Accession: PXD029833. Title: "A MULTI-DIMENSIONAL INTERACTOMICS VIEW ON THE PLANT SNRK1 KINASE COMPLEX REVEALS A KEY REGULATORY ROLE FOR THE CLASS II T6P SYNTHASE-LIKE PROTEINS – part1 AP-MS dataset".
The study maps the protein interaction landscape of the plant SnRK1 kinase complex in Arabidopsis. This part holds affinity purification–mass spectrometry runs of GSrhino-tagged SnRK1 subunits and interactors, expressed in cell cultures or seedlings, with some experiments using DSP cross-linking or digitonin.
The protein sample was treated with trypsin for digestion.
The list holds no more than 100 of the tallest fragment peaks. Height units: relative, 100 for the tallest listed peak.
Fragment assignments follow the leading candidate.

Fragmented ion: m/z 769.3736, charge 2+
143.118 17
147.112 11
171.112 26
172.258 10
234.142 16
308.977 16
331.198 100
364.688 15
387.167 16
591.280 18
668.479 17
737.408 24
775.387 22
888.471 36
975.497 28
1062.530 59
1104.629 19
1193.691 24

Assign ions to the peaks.
147.112 -> y1+; 234.142 -> y2+; 331.198 -> y3+; 775.387 -> y7+; 888.471 -> y8+; 975.497 -> y9+; 1062.530 -> y10+; 171.112 -> b2+; 143.118 -> a2+

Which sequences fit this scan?
GLASM[+15.9949]SSLEDSLPSK
Assignment confidence: 99%

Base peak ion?
For m/z 331.198, the assignment is y3+: the last 3 residues (PSK), charge 1+.

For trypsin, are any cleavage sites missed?
None were missed.